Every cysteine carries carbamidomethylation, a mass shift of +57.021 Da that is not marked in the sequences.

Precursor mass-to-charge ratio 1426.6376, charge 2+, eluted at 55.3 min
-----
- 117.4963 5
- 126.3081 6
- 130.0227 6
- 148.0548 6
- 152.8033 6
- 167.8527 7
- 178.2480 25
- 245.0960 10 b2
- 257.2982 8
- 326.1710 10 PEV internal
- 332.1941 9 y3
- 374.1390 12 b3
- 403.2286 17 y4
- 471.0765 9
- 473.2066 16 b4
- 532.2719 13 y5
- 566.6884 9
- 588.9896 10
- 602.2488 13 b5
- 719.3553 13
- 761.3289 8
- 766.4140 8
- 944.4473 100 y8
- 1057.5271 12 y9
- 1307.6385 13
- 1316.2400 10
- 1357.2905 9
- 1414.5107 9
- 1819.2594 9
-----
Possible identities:
1. M[+15.9949]PEVEYGFAGVCYEFIPEWEAQGK [probable]
Elemental formula: C131H182N28O40S2; Calculated mass: 2851.2510 Da; Error: +3.4 ppm; Organism: Prevotella intermedia; Measured neutral mass: 2851.261 Da; Residues the ladder does not order: M1-P2, Y6-F15, P17-W19, Q22-K24

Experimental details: The sample was sourced from Prevotella intermedia ATCC 25611 = DSM 20706. Conditions of this sample: strain: ATCC 25611. Digestion enzyme: trypsin. Instrument used: Orbitrap Fusion Lumos.